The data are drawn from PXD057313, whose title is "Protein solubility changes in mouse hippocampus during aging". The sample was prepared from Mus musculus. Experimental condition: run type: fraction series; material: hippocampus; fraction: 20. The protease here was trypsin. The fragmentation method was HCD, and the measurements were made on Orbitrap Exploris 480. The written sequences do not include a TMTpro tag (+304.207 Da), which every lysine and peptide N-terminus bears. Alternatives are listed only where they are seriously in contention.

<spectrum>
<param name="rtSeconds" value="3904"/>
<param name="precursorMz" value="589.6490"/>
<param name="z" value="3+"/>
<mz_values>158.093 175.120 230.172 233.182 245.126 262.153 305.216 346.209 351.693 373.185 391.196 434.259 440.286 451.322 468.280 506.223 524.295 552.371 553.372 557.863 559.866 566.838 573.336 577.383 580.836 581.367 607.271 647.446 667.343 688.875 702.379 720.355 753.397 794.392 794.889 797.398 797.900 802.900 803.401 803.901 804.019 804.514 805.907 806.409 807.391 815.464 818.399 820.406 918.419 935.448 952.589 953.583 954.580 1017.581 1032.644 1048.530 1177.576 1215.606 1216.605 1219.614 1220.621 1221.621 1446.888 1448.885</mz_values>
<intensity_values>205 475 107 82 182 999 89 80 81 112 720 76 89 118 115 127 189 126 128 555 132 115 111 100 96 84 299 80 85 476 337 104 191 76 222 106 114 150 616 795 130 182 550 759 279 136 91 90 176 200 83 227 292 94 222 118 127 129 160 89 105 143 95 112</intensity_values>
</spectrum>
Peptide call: EREIQSITDESR - very strong
Theoretical neutral mass: 1765.9131 Da
Intensity explained: 44%
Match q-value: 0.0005
From protein: Solute carrier family 12 member 5 (Slc12a5, Q91V14)
Residues: 950-961
Neutral mass: 1765.925 Da
Ion assignments:
y1-NH3: 158.09
y1: 175.12
y2-NH3: 245.13
y2: 262.15
intact tag: 305.22
b3-NH3^2: 351.69
y3-H2O: 373.19
y3: 391.20
b1: 434.26
y4: 506.22
b6^2: 524.30
b2-NH3: 573.34
b7^2: 580.84
y5: 607.27
y11^2: 667.34
b9^2: 688.88
b3-NH3: 702.38
y6: 720.36
b10^2: 753.40
y7: 807.39
b4-NH3: 815.46
y8-NH3: 918.42
y8: 935.45
y9: 1048.53
y10: 1177.58